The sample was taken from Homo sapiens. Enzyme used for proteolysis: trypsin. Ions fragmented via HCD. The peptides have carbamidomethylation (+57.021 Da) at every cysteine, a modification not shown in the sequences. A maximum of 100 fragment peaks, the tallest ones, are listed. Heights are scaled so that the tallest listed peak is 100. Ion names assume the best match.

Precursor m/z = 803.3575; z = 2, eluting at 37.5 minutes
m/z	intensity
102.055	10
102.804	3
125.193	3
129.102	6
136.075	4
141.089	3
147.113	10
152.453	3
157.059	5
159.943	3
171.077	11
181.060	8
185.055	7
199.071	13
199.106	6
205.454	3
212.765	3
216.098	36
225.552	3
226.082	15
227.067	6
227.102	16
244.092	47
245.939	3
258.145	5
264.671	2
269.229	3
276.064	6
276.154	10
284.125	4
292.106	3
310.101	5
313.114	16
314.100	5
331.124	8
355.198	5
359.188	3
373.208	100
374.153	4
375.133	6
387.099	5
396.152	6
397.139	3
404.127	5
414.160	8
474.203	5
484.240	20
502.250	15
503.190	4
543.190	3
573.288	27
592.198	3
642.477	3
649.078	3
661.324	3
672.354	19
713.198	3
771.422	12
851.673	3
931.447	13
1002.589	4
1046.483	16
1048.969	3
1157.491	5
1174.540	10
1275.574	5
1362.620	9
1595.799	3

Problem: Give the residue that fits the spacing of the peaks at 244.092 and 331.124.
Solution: The two peaks differ by 87.032; this matches serine (S), residue mass 87.032.

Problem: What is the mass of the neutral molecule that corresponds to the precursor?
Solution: 1604.700 Da, obtained as 2 × (m/z − 1.00728).

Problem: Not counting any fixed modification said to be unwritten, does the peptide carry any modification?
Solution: Yes, the peptide carries deamidation on N6.

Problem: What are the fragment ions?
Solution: 102.055 = Imm-E; 129.102 = y1-H2O; 147.113 = y1; 199.106 = int. EP-CO; 216.098 = a2; 226.082 = b2-H2O; 227.067 = b2-NH3; 227.102 = int. EP; 244.092 = b2; 258.145 = y2-H2O; 276.064 = int. N[+0.9840]C; 276.154 = y2; 313.114 = b3-H2O; 314.100 = b3-NH3; 331.124 = b3; 355.198 = y3-H2O; 373.208 = y3; 375.133 = int. N[+0.9840]CV; 414.160 = b4-H2O; 474.203 = int. N[+0.9840]CVV; 484.240 = y4-H2O; 502.250 = y4; 503.190 = int. QN[+0.9840]CV; 573.288 = y5; 672.354 = y6; 771.422 = y7; 931.447 = y8; 1046.483 = y9; 1174.540 = y10; 1275.574 = y11; 1362.620 = y12

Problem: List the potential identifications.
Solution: NESTQN[+0.9840]CVVAEPEK
ID confidence: 0.98
Other candidates: none in contention

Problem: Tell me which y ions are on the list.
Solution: y1, y2, y3, y4, y5, y6, y7, y8, y9, y10, y11 and y12.

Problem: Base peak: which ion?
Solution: m/z: 373.208 | Ion: y3 | Description: the last 3 residues (PEK), charge 1+